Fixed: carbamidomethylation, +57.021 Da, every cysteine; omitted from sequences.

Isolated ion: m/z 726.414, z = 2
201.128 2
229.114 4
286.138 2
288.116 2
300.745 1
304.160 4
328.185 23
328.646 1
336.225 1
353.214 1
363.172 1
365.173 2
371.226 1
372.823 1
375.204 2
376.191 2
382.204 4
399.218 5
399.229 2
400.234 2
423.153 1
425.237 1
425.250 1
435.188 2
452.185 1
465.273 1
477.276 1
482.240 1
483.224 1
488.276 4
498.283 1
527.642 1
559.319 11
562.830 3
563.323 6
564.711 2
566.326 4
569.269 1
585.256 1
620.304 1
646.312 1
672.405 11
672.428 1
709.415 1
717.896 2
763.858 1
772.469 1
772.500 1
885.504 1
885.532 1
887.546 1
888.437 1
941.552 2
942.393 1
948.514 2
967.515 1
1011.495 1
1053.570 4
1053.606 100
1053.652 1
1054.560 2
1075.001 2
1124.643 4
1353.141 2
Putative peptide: LDVAPANVLALAER - confident, 99%
Modifications: none; Cleavages seen: 8 of 13; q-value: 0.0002; Species: Caulobacter vibrioides; Observed mass: 1450.813 Da; Stretches of unproven order: L1-V3, P5-A6, N7-V8, E13-R14
Fragment matches:
internal-DVA	286.138
y2	304.160
b3	328.185
y3	375.204
b4	399.229
y4	488.276
y5	559.319
y11^2	562.830
internal-PANVLA	566.326
y6	672.405
precursor-NH3^2	717.896
y8	885.504
y10	1053.606
y11	1124.643

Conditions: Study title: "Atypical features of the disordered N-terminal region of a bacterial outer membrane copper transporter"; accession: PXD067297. Sample: Caulobacter vibrioides NA1000. Conditions of this sample: strain: NA1000; medium: PYE. Digestion protease: trypsin. The instrument used was timsTOF Pro.